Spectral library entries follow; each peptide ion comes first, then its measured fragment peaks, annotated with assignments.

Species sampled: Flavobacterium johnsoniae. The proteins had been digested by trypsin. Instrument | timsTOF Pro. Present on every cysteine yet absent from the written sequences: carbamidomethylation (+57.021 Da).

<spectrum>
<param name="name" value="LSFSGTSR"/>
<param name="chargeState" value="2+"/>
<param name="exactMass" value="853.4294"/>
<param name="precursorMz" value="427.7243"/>
<data>
<Peak mz="234.881" intensity="8"/>
<Peak mz="243.131" intensity="5"/>
<Peak mz="266.150" intensity="4"/>
<Peak mz="276.210" intensity="7"/>
<Peak mz="331.182" intensity="5"/>
<Peak mz="332.656" intensity="8"/>
<Peak mz="350.145" intensity="8"/>
<Peak mz="363.195" intensity="3" annotation="y3"/>
<Peak mz="364.648" intensity="11"/>
<Peak mz="372.152" intensity="5"/>
<Peak mz="385.186" intensity="4"/>
<Peak mz="402.208" intensity="7" annotation="y4-H2O"/>
<Peak mz="420.223" intensity="36" annotation="y4"/>
<Peak mz="421.280" intensity="5"/>
<Peak mz="434.203" intensity="4"/>
<Peak mz="436.235" intensity="6"/>
<Peak mz="440.282" intensity="4"/>
<Peak mz="473.205" intensity="6"/>
<Peak mz="489.237" intensity="11" annotation="y5-H2O"/>
<Peak mz="490.225" intensity="10" annotation="y5-NH3"/>
<Peak mz="507.251" intensity="99" annotation="y5"/>
<Peak mz="568.422" intensity="5"/>
<Peak mz="596.177" intensity="5"/>
<Peak mz="596.192" intensity="4"/>
<Peak mz="612.291" intensity="6"/>
<Peak mz="613.338" intensity="7"/>
<Peak mz="615.413" intensity="22"/>
<Peak mz="636.322" intensity="4"/>
<Peak mz="654.044" intensity="4"/>
<Peak mz="654.320" intensity="87" annotation="y6"/>
<Peak mz="654.333" intensity="13"/>
<Peak mz="657.332" intensity="12"/>
<Peak mz="697.323" intensity="4"/>
<Peak mz="697.466" intensity="5"/>
<Peak mz="698.336" intensity="5"/>
<Peak mz="723.337" intensity="13" annotation="y7-H2O"/>
<Peak mz="727.437" intensity="9"/>
<Peak mz="741.352" intensity="100" annotation="y7"/>
<Peak mz="744.453" intensity="7"/>
<Peak mz="745.467" intensity="6"/>
</data>
</spectrum>
Chance of being right: 0.99